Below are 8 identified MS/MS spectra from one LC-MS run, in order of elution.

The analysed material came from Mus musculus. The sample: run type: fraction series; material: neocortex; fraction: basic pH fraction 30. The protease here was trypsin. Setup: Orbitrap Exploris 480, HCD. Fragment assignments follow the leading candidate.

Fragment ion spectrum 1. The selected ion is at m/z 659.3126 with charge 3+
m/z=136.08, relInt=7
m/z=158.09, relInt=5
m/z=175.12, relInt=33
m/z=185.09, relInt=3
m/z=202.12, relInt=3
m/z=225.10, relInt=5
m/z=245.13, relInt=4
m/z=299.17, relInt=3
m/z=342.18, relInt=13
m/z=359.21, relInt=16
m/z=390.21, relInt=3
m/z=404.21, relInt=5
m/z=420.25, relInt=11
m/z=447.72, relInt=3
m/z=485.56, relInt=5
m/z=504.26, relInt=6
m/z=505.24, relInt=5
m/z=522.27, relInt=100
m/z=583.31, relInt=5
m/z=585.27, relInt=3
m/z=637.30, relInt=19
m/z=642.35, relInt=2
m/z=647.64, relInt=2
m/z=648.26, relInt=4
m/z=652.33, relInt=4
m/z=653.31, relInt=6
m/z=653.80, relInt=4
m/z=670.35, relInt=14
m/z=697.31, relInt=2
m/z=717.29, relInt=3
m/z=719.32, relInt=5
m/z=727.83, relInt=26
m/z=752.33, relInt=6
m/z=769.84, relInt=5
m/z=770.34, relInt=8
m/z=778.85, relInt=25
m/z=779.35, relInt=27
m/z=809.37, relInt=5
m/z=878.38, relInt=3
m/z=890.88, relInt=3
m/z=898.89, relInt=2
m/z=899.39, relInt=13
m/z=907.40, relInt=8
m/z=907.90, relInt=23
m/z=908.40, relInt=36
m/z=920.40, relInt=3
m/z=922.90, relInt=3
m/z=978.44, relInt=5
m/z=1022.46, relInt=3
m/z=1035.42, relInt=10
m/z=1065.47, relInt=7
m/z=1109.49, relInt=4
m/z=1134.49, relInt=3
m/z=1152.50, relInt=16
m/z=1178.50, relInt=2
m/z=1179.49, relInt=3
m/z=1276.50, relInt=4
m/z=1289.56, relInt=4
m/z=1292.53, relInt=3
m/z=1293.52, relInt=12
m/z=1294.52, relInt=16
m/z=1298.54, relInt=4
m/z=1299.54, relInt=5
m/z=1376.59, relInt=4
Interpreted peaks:
136.08: imm(Y)
158.09: y1-NH3+
175.12: y1+
185.09: internal PS
225.10: internal SH
245.13: y2-NH3+
342.18: y3-NH3+
359.21: y3+
404.21: b4++
420.25: b1+
447.72: b5++
504.26: y4-H2O+
505.24: y4-NH3+
522.27: y4+
583.31: b2+
585.27: y10++
637.30: y5+
642.35: a3+
652.33: b3-H2O+
653.31: precursor-H2O+++
653.80: y11++
670.35: b3+
697.31: y12++
719.32: b10-NH3++
727.83: b10++
752.33: y6+
769.84: y13-H2O++
770.34: y13-NH3++
778.85: y13++
779.35: y13++ iso1
809.37: b11++
978.44: y8-NH3+
1065.47: y9-NH3+
1152.50: y10-NH3+
1289.56: y11-NH3+
1376.59: y12-NH3+
Call: [TMTpro]-DYSHSSSRDDYPSR - 0.99
Calculated monoisotopic mass: 1974.8992 Da
Precursor error: +8.5 ppm
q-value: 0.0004
Precursor neutral mass: 1974.916 Da

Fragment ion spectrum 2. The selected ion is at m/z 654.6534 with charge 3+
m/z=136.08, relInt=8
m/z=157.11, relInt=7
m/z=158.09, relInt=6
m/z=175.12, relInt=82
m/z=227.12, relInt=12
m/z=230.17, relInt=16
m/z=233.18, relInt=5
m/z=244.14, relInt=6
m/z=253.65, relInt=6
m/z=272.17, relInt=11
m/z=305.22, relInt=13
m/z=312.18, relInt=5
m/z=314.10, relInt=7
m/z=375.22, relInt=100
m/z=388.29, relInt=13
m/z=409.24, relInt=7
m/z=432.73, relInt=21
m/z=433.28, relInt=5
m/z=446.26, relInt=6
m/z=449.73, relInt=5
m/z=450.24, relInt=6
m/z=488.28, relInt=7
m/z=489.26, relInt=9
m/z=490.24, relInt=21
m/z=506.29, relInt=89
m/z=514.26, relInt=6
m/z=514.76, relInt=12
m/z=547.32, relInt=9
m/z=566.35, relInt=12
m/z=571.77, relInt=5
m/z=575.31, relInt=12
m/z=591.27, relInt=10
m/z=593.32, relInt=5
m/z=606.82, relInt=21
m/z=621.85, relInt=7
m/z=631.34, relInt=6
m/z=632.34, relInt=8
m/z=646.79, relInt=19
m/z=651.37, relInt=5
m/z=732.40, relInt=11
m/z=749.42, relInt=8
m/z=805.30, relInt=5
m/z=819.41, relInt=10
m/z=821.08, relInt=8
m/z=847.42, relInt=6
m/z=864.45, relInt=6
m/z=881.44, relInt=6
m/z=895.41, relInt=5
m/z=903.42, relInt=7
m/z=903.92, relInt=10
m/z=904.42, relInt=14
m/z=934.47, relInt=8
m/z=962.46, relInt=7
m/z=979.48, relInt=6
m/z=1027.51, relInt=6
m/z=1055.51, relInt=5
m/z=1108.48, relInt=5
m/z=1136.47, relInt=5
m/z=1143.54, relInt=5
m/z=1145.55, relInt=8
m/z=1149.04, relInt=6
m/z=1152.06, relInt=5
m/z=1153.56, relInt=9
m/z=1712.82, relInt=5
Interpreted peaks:
136.08: imm(Y)
157.11: y1-H2O+
158.09: y1-NH3+
175.12: y1+
272.17: y2+
305.22: cleaved tag
433.28: b1+
449.73: y7++
514.26: y8++
547.32: b2+
571.77: y9++
631.34: y5-NH3+
881.44: y7-NH3+
1027.51: y8+
Call: [TMTpro]-QNGTDDESYGYRPR - 0.99
Calculated monoisotopic mass: 1960.9200 Da
Precursor error: +9.4 ppm
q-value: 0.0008
Precursor neutral mass: 1960.938 Da

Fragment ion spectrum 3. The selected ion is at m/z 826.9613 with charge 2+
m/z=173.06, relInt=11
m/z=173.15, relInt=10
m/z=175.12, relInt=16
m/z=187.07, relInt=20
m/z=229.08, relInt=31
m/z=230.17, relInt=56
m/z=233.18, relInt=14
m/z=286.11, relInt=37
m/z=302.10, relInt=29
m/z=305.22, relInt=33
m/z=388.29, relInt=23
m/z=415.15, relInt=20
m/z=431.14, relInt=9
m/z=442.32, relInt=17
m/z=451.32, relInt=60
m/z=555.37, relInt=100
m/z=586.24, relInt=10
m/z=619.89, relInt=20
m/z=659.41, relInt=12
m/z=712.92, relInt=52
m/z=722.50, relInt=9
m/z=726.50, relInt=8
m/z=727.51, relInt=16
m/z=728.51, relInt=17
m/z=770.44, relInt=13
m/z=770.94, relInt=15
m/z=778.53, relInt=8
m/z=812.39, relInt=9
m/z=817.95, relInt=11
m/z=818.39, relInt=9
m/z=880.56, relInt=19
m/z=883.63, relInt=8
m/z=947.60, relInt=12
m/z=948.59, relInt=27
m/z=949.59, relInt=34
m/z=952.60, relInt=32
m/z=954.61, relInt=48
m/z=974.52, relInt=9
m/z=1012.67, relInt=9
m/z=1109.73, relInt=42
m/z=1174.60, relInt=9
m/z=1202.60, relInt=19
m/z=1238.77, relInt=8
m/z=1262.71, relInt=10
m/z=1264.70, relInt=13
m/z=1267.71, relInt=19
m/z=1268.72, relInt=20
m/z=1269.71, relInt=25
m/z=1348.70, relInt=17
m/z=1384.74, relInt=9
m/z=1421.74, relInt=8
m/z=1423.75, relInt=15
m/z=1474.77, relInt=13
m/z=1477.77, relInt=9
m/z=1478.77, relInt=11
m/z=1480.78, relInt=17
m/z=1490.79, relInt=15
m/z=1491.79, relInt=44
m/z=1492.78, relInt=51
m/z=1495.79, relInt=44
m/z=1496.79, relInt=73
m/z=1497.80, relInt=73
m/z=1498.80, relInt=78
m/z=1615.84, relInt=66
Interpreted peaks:
229.08: b2+
286.11: b3+
302.10: internal DGE
305.22: cleaved tag
415.15: b4+
431.14: internal DGEE
451.32: y1+
555.37: y4++
619.89: y5++
659.41: internal PEK[TMTpro]
712.92: y7++
770.44: y8++
770.94: y8++ iso1
817.95: precursor-H2O++
883.63: y2+
1012.67: y3+
1109.73: y4+
1174.60: a8+
1202.60: b8+
1238.77: y5+
Call: [Acetyl]-ADGEEPEK[TMTpro]K[TMTpro] - 0.99
Calculated monoisotopic mass: 1651.8914 Da
Precursor error: +10.1 ppm
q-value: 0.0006
Precursor neutral mass: 1651.908 Da

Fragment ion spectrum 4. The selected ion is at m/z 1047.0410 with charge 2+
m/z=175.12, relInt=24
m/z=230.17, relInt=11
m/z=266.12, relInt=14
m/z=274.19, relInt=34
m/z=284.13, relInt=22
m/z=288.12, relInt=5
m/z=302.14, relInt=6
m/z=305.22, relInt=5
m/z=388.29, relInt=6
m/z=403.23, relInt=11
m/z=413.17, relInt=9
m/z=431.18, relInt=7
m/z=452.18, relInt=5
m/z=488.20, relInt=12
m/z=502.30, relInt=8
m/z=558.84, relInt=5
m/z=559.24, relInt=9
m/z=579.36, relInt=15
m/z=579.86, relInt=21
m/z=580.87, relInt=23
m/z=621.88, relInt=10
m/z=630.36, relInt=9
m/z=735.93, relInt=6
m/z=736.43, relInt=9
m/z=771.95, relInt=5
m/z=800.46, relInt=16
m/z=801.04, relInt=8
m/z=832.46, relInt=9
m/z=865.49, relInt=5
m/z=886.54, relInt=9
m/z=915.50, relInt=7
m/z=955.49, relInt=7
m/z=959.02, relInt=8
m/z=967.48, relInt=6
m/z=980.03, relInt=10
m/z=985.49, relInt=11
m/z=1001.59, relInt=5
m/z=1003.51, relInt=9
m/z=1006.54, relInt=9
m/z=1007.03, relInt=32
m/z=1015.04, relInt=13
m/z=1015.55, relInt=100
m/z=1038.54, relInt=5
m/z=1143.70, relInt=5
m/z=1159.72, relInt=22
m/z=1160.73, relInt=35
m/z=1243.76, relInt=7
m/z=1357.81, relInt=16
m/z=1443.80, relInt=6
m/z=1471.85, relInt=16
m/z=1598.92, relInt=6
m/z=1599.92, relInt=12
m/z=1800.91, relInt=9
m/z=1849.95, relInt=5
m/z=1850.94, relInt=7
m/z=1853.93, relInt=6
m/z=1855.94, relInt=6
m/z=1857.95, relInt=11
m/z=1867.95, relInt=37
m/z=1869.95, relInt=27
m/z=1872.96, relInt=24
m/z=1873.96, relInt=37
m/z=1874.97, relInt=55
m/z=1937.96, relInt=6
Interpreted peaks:
175.12: y1+
274.19: y2+
284.13: b3-H2O+
288.12: internal TEG
302.14: b3+
305.22: cleaved tag
403.23: y3+
413.17: b4-H2O+
431.18: b4+
488.20: b5+
502.30: y4+
559.24: b6+
630.36: y5+
886.54: internal PK[TMTpro]QVE
1015.04: precursor-CH4SO++
1159.72: y7+
1598.92: y12-CH4SO+
Call: [Acetyl]-ASTEGANNM[Oxidation]PK[TMTpro]QVEVR - 0.99
Calculated monoisotopic mass: 2092.0544 Da
Precursor error: +6.3 ppm
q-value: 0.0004
Precursor neutral mass: 2092.067 Da

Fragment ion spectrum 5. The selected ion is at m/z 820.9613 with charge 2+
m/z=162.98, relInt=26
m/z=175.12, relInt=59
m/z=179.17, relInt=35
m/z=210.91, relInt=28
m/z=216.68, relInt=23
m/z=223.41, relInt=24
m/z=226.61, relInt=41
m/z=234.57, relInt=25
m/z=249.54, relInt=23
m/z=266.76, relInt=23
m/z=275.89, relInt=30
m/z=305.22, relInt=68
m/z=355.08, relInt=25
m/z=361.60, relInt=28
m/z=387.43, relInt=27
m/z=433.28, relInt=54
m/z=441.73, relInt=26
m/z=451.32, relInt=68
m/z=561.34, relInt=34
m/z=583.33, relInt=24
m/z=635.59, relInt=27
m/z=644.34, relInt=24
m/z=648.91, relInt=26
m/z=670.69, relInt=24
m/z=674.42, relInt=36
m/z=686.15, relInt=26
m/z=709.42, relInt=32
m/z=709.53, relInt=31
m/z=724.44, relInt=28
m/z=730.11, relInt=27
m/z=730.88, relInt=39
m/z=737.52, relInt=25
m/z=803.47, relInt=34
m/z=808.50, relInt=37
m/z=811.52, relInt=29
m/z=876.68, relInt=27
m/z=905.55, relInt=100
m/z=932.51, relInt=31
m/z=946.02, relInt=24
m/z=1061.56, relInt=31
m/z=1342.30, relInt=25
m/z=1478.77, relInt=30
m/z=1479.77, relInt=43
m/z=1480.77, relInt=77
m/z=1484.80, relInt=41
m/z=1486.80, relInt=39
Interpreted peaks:
305.22: cleaved tag
433.28: b1+
451.32: y1+
561.34: b2+
674.42: b3+
709.42: y3+
803.47: b4+
932.51: b5+
1061.56: b6+
Call: [TMTpro]-QQLEEEEK[TMTpro] - 0.99
Calculated monoisotopic mass: 1639.8914 Da
Precursor error: +10.1 ppm
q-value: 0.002
Precursor neutral mass: 1639.908 Da

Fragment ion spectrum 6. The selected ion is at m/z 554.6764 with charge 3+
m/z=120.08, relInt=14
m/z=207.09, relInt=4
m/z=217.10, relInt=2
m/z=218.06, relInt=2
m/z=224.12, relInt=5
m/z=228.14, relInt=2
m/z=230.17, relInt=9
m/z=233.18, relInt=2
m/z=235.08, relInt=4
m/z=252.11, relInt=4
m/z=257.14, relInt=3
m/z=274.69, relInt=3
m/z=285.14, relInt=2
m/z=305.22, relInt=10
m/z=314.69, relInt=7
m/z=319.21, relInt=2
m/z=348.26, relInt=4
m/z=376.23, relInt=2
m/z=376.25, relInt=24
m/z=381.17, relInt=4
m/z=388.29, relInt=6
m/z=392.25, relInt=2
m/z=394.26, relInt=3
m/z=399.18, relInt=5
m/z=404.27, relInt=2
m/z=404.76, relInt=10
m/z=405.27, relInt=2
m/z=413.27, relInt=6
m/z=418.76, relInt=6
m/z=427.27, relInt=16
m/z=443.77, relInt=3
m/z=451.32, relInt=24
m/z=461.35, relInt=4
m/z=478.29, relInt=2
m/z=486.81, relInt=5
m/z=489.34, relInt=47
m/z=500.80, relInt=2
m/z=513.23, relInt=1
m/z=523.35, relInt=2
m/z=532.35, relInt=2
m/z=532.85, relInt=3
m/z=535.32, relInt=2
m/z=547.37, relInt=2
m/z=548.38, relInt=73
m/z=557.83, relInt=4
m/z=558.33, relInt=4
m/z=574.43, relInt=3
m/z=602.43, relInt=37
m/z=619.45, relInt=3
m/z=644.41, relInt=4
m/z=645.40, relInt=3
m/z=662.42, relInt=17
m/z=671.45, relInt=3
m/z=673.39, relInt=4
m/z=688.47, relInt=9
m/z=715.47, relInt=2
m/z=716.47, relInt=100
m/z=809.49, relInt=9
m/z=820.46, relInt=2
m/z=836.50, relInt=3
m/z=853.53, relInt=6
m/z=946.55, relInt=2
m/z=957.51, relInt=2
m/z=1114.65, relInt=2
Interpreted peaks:
120.08: imm(F)
224.12: internal NH-CO
228.14: internal IN
252.11: internal NH
257.14: internal HF-CO
274.69: y2++
285.14: internal HF
305.22: cleaved tag
348.26: a1+
376.25: b1+
399.18: internal NHF
418.76: b5-NH3++
427.27: b5++
451.32: y1+
461.35: a2+
489.34: b2+
500.80: b6++
513.23: internal NHFN
548.38: y2+
557.83: b7++
558.33: b7++ iso1
574.43: a3+
602.43: b3+
644.41: y3-H2O+
645.40: y3-NH3+
662.42: y3+
688.47: a4+
716.47: b4+
809.49: y4+
836.50: b5-NH3+
853.53: b5+
946.55: y5+
1114.65: b7+
Call: [TMTpro]-AIINHFNPK[TMTpro] - 0.99
Calculated monoisotopic mass: 1660.9910 Da
Precursor error: +9.8 ppm
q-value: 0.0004
Precursor neutral mass: 1661.007 Da

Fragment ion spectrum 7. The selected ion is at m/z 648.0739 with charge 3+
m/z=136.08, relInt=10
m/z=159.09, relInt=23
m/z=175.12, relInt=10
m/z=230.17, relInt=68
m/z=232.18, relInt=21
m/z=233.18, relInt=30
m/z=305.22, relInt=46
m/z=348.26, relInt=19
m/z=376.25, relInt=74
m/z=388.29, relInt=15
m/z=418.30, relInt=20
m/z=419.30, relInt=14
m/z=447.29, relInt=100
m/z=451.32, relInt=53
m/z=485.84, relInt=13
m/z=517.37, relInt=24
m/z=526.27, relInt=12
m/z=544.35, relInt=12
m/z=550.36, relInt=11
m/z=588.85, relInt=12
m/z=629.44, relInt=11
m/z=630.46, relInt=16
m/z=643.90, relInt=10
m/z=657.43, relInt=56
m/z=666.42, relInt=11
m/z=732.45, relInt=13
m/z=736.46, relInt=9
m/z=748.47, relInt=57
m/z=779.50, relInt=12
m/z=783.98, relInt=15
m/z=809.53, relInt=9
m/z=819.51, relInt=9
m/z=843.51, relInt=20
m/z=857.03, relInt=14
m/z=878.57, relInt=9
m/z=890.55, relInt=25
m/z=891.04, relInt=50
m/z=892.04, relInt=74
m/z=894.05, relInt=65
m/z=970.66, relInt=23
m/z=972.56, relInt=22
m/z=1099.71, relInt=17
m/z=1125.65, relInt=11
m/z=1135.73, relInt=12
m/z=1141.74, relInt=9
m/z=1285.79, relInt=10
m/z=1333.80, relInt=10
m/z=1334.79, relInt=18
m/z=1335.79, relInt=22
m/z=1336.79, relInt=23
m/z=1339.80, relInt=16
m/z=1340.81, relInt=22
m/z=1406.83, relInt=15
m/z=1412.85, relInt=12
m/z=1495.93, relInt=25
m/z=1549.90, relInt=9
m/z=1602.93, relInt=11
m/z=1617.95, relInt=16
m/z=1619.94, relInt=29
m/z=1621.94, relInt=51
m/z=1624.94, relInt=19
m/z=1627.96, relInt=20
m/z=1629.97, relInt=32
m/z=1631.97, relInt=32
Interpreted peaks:
159.09: imm(W)
305.22: cleaved tag
348.26: a1+
376.25: b1+
419.30: a2+
447.29: b2+
451.32: y1+
485.84: y3++
526.27: internal PLWE
544.35: b3+
550.36: y4++
629.44: a4+
657.43: b4+
748.47: y7++
783.98: y8++
843.51: b5+
970.66: y3+
972.56: b6+
1099.71: y4+
1285.79: y5+
1495.93: y7+
Call: [TMTpro]-AAPLWESK[TMTpro]K[TMTpro] - 0.99
Calculated monoisotopic mass: 1941.1869 Da
Precursor error: +6.7 ppm
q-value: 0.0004
Precursor neutral mass: 1941.200 Da

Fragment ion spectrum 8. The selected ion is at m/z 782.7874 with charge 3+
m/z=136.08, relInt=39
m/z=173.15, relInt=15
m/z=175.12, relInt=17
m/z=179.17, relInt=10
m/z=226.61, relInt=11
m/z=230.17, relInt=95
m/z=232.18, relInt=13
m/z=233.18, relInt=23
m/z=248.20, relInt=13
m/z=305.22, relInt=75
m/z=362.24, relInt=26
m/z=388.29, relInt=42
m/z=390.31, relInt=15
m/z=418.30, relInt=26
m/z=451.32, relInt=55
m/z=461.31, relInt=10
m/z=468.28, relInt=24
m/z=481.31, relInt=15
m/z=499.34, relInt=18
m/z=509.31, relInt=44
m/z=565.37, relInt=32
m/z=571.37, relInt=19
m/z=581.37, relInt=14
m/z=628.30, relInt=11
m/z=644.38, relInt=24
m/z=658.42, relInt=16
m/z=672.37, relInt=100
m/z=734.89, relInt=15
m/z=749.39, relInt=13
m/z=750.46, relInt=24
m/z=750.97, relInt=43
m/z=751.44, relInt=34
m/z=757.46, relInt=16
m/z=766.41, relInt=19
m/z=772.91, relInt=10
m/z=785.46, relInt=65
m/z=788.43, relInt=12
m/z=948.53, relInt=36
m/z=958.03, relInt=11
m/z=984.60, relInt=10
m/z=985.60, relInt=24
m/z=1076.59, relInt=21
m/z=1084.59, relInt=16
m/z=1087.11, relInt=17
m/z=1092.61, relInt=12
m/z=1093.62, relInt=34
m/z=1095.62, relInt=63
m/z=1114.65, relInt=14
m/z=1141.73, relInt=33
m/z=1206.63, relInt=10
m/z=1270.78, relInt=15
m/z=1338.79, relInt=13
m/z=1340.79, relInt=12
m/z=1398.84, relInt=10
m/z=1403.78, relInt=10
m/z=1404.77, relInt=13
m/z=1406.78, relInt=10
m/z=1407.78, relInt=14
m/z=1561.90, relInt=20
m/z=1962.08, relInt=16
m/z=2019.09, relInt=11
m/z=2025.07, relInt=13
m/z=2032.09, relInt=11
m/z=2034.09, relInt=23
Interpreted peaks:
136.08: imm(Y)
305.22: cleaved tag
362.24: b1+
451.32: y1+
481.31: a2+
499.34: y3++
509.31: b2+
565.37: y2+
571.37: y5++
644.38: a3+
672.37: b3+
757.46: a4+
785.46: b4+
948.53: b5+
1076.59: b6+
1141.73: y5+
1270.78: y6+
1398.84: y7+
1561.90: y8+
Call: [TMTpro]-GFYIYQEGSK[TMTpro]NK[TMTpro] - 0.99
Calculated monoisotopic mass: 2345.3201 Da
Precursor error: +8.6 ppm
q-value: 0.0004
Precursor neutral mass: 2345.340 Da